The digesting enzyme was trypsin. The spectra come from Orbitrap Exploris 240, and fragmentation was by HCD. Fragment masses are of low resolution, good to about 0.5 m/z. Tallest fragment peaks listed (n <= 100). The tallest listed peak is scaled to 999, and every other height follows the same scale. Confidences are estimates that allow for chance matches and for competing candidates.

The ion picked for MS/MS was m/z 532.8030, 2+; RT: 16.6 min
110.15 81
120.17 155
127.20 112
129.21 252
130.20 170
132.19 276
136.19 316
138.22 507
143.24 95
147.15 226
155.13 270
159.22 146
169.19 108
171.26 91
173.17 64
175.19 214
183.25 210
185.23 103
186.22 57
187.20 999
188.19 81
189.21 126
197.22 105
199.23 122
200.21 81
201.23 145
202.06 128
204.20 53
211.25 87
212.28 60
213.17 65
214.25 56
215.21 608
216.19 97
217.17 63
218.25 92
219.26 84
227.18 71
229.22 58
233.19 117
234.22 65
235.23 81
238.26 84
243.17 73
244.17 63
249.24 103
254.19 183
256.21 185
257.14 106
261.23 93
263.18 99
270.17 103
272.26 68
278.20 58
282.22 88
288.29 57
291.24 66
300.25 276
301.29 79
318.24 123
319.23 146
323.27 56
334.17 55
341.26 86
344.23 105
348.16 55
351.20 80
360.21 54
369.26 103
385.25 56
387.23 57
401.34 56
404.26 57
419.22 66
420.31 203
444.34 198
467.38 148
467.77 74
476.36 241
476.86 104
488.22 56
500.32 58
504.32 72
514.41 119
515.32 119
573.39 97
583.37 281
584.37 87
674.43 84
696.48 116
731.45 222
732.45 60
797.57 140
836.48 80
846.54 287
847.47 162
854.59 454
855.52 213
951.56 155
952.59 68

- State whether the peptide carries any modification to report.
  Negative.

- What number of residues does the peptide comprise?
  Residue count: 10.

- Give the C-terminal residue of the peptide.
  Lysine, i.e. K.

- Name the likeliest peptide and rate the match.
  {"LPGTIYTTAK": "99%"}

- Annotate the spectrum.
  147.15 = y1, 218.25 = y2, 319.23 = y3, 420.31 = y4, 583.37 = y5, 696.48 = y6, 797.57 = y7, 854.59 = y8, 951.56 = y9, 476.36 = y9(2+), 211.25 = b2, 369.26 = b4, 836.48 = y8-H2O, 351.20 = b4-H2O, 183.25 = a2, 341.26 = a4, 136.19 = Imm-Y, 584.37 = y5 iso1, 855.52 = y8 iso1, 952.59 = y9 iso1

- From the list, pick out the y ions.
  y1, y2, y3, y4, y5, y6, y7, y8 and y9.

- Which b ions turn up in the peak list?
  b2 and b4.